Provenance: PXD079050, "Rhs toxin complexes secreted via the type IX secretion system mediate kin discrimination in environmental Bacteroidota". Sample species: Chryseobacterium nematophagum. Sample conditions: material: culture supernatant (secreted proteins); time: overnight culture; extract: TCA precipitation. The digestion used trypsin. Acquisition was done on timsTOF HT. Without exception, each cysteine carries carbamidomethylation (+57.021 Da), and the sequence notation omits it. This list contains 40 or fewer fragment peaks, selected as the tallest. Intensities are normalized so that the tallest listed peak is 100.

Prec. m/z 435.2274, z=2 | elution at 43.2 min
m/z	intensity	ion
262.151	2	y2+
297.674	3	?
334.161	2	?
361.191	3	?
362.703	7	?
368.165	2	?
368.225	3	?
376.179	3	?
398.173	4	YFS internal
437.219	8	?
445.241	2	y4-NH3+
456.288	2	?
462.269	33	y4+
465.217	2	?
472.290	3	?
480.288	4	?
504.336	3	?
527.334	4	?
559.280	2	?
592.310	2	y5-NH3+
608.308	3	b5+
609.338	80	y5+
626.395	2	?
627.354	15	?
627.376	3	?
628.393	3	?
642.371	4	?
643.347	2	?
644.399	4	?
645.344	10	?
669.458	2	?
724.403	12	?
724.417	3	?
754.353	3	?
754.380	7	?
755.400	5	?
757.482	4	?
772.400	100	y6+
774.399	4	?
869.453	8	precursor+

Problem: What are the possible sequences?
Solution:
1. PYFSLSR	very likely

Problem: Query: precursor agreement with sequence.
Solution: Since the calculated m/z is 435.2294, the error works out to -4.7 ppm.